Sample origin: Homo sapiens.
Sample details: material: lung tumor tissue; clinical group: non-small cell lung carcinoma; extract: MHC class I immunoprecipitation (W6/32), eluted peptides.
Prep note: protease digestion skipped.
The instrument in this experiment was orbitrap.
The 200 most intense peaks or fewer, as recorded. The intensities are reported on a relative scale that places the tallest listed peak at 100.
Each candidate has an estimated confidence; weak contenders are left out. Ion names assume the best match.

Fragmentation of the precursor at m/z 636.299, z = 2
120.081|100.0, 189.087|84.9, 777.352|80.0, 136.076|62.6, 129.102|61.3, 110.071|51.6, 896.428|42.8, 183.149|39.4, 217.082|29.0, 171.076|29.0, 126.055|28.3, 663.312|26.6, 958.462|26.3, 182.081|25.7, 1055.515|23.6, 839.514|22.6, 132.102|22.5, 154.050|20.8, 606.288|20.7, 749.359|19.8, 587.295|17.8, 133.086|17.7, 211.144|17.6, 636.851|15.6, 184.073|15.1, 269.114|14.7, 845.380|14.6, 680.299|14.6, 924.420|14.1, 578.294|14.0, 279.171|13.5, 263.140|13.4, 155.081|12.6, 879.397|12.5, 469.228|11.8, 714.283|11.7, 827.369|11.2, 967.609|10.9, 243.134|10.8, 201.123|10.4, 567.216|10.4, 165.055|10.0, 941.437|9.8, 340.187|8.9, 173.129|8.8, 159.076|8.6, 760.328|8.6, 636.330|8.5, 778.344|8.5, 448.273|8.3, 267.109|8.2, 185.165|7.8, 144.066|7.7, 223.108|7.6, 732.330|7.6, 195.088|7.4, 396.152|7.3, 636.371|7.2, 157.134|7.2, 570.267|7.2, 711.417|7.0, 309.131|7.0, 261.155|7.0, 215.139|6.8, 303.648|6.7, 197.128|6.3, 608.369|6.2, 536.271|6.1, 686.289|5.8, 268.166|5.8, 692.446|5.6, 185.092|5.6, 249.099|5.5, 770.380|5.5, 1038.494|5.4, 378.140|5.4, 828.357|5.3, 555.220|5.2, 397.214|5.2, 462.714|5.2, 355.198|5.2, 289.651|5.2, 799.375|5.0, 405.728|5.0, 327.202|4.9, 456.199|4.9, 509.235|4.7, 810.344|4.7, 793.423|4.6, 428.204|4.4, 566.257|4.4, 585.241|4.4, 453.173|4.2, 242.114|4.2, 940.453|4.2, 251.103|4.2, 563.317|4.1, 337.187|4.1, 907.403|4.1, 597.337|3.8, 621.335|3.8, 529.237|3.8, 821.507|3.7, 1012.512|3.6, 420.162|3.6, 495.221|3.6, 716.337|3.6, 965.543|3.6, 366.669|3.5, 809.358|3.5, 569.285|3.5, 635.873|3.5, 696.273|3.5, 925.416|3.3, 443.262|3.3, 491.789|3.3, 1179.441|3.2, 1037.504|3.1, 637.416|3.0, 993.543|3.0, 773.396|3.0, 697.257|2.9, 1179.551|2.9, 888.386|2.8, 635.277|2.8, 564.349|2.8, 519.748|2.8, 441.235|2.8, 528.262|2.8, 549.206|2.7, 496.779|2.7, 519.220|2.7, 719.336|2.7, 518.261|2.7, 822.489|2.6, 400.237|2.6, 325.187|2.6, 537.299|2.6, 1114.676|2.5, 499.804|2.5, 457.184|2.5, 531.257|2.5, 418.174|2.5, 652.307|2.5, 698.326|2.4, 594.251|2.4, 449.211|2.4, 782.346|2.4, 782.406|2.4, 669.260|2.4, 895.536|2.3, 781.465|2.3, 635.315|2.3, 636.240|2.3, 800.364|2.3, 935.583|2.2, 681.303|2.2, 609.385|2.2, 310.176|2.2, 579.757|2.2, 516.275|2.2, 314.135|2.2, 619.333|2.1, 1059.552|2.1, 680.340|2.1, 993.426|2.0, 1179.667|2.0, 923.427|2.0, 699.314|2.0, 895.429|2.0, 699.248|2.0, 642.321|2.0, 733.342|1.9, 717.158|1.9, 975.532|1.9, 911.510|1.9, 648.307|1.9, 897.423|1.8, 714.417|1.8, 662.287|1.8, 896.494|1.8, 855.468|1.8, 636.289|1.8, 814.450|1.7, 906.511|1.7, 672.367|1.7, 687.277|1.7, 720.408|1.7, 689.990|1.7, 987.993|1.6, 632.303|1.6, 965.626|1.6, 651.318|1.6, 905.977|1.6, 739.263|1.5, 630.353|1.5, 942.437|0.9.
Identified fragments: 132.102: y1 | 279.171: y2 | 587.295: y5 | 716.337: y6 | 845.380: y7 | 958.462: y8 | 1055.515: y9 | 528.262: y9^2+ | 217.082: b2 | 314.135: b3 | 993.426: b9 | 570.267: y5-NH3 | 698.326: y6-H2O | 699.314: y6-NH3 | 827.369: y7-H2O | 828.357: y7-NH3 | 940.453: y8-H2O | 941.437: y8-NH3 | 1037.504: y9-H2O | 1038.494: y9-NH3 | 519.748: y9-NH3^2+ | 189.087: a2 | 309.131: internal HGN | 340.187: internal EPL | 378.140: internal EEH-H2O | 396.152: internal EEH | 453.173: internal EEHG | 456.199: internal HGNF | 469.228: internal EPLE | 509.235: internal LEEH | 606.288: internal PLEEH | 663.312: internal PLEEHG | 110.071: imm H | 120.081: imm F | 942.437: y8-NH3 isotope
Best hit: SEPLEEHGNFL
Confidence: almost certain
Theoretical neutral mass: 1270.5830 Da
Intensity explained: 32%
Source protein: Splicing factor 3B subunit 3 (SF3B3, Q15393)
Protein's organism: Homo sapiens
Neutral mass: 1270.583 Da
Residues whose order the peaks leave open: S1-E2, H7-N9